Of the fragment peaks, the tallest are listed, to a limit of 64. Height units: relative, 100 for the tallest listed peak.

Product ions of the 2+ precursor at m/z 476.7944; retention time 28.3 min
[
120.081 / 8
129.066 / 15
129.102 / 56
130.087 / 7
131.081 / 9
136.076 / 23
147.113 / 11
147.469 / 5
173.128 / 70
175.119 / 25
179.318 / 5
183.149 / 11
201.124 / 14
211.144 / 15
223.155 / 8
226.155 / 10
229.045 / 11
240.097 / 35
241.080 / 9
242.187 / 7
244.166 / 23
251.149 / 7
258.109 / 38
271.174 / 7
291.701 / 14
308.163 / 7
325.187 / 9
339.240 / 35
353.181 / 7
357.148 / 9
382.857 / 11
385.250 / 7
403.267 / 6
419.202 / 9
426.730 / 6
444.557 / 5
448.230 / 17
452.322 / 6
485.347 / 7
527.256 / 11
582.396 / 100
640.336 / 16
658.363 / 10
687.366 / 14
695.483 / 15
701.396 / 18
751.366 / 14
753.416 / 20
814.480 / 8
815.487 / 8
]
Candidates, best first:
#1 EQIPLKPK (99%)
PTMs: none; Explained intensity: 46%; Bond coverage: 5 of 7; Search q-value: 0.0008; Residues whose order the peaks leave open: E1-Q2, L5-K6
Annotation:
m/z 129.102: y1-H2O
m/z 130.087: y1-NH3
m/z 147.113: y1
m/z 226.155: y2-H2O
m/z 240.097: b2-H2O
m/z 241.080: b2-NH3
m/z 244.166: y2
m/z 258.109: b2
m/z 291.701: y5++
m/z 339.240: int. PLK
m/z 353.181: b3-H2O
m/z 452.322: int. IPLK
m/z 485.347: y4
m/z 582.396: y5
m/z 695.483: y6

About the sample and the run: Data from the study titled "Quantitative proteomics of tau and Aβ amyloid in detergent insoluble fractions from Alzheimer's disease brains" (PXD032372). The sample analysed here came from Homo sapiens. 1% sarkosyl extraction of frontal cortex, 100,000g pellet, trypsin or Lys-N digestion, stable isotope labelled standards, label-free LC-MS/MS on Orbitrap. Sample details: material: frontal cortex; clinical group: Alzheimer's disease. The enzyme used for digestion was trypsin. MS instrument: Orbitrap Eclipse | fragmentation: HCD.